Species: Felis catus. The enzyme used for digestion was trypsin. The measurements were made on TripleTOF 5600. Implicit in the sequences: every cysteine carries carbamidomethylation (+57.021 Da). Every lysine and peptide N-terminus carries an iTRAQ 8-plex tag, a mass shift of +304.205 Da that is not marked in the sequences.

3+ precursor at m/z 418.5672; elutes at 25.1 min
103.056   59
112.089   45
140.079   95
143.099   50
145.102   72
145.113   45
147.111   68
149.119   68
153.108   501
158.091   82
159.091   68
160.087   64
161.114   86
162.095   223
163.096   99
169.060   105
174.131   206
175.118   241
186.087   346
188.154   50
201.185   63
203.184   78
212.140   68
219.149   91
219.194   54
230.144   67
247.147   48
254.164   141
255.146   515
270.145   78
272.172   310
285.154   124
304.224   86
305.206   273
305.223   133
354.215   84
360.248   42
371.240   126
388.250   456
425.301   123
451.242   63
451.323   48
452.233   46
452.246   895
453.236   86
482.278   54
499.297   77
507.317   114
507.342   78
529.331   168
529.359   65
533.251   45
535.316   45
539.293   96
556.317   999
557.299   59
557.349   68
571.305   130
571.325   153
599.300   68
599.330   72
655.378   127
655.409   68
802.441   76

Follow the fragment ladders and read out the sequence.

For precursor m/z 418.5672 and charge 3+: neutral mass 1252.680 Da.

In the y series, reading runs from the C-terminus and begins at water plus a proton (19.018):
y1 175.118: +156.100 = R
y2 272.172: +97.054 = P
y3 371.240: +99.068 = V
y4 499.297: +128.057 = Q
y5 556.317: +57.020 = G
Going from the last y ion to the whole peptide (MH+): 697.37 = an unassigned stretch

Partial sequence: {697.37}GQVPR.

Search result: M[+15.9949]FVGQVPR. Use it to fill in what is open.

The gap of 697.37 is [+304.2054]-M[+15.9949]FV, calculated 697.378.
Total: 1252.690 Da calculated, 1252.680 Da from the precursor.

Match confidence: high, 99%
Fragment annotation:
y(1): 175.118
y(2): 272.172
y(3): 371.240
y(4): 499.297
y(5): 556.317
b(1): 452.246
y(1)-NH3: 158.091
y(2)-NH3: 255.146
y(3)-NH3: 354.215
y(5)-NH3: 539.293
b(2)-CH4SO: 535.316
a(2): 571.325
internal-GQ: 186.087
internal-VGQ: 285.154